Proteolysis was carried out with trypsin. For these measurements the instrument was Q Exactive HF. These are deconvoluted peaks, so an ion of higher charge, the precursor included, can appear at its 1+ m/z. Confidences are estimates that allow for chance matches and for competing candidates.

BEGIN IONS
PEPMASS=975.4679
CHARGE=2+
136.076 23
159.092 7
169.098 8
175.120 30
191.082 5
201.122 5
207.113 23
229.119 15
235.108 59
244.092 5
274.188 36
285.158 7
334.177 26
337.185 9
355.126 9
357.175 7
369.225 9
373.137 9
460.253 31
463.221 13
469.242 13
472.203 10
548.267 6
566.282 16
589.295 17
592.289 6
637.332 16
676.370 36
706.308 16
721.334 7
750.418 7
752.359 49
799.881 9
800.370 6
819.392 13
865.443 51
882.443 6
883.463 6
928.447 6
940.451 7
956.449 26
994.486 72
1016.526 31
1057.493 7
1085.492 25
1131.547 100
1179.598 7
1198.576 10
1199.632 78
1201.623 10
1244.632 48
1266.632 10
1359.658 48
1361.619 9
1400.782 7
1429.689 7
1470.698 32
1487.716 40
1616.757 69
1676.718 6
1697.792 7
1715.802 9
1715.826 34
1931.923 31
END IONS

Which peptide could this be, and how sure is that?
AYVEQDLHEIYEGEVR
P(correct): 99%
Not ruled out: none found

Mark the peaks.
175.12: y(1); 274.19: y(2); 460.25: y(4); 589.30: y(5); 752.36: y(6); 865.44: y(7); 994.49: y(8); 1131.55: y(9); 566.28: y(9)^2; 1244.63: y(10); 1359.66: y(11); 1487.72: y(12); 1616.76: y(13); 1715.83: y(14); 235.11: b(2); 334.18: b(3); 463.22: b(4); 706.31: b(6); 819.39: b(7); 956.45: b(8); 1085.49: b(9); 1198.58: b(10); 1470.70: y(12)-NH3; 799.88: y(13)-H2O^2; 800.37: y(13)-NH3^2; 207.11: a(2); 1057.49: a(9); 201.12: internal VE-CO; 229.12: internal VE; 244.09: internal QD; 355.13: internal EQD-H2O; 373.14: internal EQD; 472.20: internal VEQD; 136.08: imm. Y

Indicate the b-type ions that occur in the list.
b2, b3, b4, b6, b7, b8, b9 and b10.

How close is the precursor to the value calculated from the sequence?
Theory gives m/z 975.4656; the error is then +2.3 ppm.